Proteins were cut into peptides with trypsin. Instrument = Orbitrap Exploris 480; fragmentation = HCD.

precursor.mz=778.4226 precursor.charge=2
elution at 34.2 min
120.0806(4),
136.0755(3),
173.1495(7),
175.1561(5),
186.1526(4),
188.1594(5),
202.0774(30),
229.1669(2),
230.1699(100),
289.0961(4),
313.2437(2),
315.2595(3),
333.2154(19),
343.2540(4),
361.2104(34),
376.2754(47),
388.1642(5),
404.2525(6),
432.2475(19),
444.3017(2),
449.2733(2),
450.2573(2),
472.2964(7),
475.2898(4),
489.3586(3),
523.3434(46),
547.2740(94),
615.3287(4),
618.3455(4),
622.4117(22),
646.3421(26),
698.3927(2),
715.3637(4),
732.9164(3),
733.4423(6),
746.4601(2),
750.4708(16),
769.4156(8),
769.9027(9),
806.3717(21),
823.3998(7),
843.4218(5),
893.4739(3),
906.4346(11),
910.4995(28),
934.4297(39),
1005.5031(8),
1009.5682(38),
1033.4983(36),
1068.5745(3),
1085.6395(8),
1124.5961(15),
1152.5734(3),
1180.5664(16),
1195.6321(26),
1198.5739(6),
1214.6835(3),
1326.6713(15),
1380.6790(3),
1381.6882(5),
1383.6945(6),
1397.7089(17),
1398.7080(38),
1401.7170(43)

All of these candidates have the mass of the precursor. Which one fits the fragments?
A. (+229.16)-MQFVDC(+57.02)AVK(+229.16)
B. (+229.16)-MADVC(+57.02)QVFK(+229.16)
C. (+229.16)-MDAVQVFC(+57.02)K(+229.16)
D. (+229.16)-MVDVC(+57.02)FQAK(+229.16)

B - (+229.16)-MADVC(+57.02)QVFK(+229.16). Match counts for b and y ions: 4 for A, 16 for B, 8 for C and 4 for D.

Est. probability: 0.99
Explained peaks: 230.1699 = whole tag; 547.2740 = b3; 376.2754 = y1; 523.3434 = y2; 934.4297 = b6; 1009.5682 = y6; 1033.4983 = b7; 361.2104 = b1; 910.4995 = y5; 1195.6321 = y8; 646.3421 = b4; 622.4117 = y3; 806.3717 = b5; 333.2154 = a1; 432.2475 = b2; 1180.5664 = b8; 750.4708 = y4; 1124.5961 = y7; 906.4346 = a6; 769.9027 = precursor-17^2+; 1005.5031 = a7; 769.4156 = precursor-18^2+; 733.4423 = y4-17; 404.2525 = a2; 388.1642 = int VC(+57.02)Q; 289.0961 = int C(+57.02)Q; 618.3455 = a4; 120.0806 = imm F; 1152.5734 = a8; 893.4739 = y5-17